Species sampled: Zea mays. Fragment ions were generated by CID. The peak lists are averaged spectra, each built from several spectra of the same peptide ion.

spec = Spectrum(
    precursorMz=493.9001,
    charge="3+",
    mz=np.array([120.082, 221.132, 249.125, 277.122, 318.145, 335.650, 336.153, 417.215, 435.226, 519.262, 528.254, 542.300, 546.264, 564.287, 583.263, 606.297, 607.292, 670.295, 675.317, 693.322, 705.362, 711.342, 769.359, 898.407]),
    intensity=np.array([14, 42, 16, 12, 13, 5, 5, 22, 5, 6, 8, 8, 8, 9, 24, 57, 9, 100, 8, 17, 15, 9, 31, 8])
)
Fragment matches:
583.263 → y5
670.295 → y6
335.650 → y6^2
769.359 → y7
898.407 → y8
249.125 → b2
336.153 → b3
435.226 → b4
711.342 → b6
519.262 → y5-CH4SO
606.297 → y6-CH4SO
705.362 → y7-CH4SO
607.292 → y11-H2O^2
318.145 → b3-H2O
417.215 → b4-H2O
564.287 → b5-H2O
693.322 → b6-H2O
221.132 → a2
277.122 → internal FE
120.082 → Imm-F
Putative peptide: TFSVFEVSM(ox)M(ox)AAK
Chance of being right: 99%
Calculated monoisotopic mass: 1478.6785 Da | Share of listed intensity explained: 93% | Bond coverage: 7 of 12